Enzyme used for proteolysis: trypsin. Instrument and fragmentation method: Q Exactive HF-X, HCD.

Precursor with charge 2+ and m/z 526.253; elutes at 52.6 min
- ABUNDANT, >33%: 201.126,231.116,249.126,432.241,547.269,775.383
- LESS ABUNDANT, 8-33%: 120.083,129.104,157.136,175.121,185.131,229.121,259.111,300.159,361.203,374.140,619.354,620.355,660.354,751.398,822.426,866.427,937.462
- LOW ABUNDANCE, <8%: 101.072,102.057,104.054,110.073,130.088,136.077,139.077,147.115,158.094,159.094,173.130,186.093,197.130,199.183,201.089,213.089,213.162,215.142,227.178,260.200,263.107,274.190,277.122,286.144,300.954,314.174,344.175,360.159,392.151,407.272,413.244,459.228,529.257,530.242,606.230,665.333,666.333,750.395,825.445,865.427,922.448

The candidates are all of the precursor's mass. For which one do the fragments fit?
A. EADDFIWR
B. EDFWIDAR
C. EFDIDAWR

EFDIDAWR, choice C.

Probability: 0.99
What each peak is: 102.057 [a1]; 120.083 [F immonium]; 158.094 [y1-NH3]; 159.094 [W immonium]; 175.121 [y1]; 201.126 [int. DI-CO]; 229.121 [int. DI]; 249.126 [a2]; 259.111 [b2-H2O]; 263.107 [int. FD]; 277.122 [b2]; 344.175 [y2-NH3]; 361.203 [y2]; 374.140 [b3-H2O]; 392.151 [b3]; 432.241 [y3]; 529.257 [y4-H2O]; 530.242 [y4-NH3]; 547.269 [y4]; 660.354 [y5]; 775.383 [y6]; 922.448 [y7]
Probable co-eluting peptide: LADMPDFIK [z=2] - 147.115 [y1]; 185.131 [b2]; 260.200 [y2]; 300.159 [b3]; 407.272 [y3]; 619.354 [y5]; 750.395 [y6]; 865.427 [y7]